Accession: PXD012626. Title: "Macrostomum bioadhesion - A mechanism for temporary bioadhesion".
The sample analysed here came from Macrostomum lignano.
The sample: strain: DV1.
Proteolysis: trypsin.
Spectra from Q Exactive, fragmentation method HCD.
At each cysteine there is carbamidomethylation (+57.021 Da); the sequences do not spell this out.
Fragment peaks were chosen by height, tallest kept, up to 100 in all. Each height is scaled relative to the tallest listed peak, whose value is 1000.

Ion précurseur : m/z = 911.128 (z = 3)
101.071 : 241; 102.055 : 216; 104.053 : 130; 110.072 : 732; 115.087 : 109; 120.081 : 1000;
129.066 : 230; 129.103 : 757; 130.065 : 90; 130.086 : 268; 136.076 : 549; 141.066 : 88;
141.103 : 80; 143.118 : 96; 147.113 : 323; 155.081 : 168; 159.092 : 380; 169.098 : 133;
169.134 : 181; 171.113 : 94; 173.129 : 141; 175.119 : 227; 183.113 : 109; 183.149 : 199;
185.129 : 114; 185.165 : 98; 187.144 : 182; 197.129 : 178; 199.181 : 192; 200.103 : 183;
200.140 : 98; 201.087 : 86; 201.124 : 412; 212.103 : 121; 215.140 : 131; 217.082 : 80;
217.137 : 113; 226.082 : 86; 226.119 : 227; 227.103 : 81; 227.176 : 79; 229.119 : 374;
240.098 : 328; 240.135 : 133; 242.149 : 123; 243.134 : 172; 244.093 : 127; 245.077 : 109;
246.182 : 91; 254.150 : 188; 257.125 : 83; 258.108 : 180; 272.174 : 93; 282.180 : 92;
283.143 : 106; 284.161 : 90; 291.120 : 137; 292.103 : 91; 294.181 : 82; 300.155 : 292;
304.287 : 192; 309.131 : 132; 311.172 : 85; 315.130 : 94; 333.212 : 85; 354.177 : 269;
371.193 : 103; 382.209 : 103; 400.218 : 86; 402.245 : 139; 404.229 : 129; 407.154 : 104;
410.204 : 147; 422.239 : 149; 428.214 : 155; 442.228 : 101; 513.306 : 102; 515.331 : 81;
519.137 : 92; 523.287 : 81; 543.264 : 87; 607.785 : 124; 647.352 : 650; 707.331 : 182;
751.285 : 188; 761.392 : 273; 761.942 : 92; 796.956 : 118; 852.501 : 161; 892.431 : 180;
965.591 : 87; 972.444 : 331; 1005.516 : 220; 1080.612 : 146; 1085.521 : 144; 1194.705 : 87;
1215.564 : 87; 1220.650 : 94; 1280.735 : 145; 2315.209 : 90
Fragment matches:
ion	m/z
y(1)+ +K	147.11
y(2)+ +F	294.18
y(3)+ +Q	422.24
y(5)+ +PQ	647.35
y(6)+ +N	761.39
y(7)+ +M	892.43
y(8)+ +I	1005.52
b(9)+	972.44
b(10)+ +I	1085.52
b(10)++	543.26
b(11)++ +E	607.79
b(13)++ +QA	707.33
y(1)-H2O+	129.10
y(1)-NH3+	130.09
y(3)-H2O+	404.23
internal AGQ	257.13
internal PQQ	354.18
internal IEQ	371.19
internal QAVT	400.22
internal EQAV	428.21
internal IEQA	442.23
imm. Q	101.07
imm. E	102.06
imm. M	104.05
imm. F	120.08
Proposed peptide: RAGQLSDDEIEQAVTIIMNPQQFK 90%
Modified residues: none; Monoisotopic mass: 2730.3647 Da; Intensity explained: 35%; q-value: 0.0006; Order taken from the database: R1-E9, Q12-A13, V14-I16, P20-Q21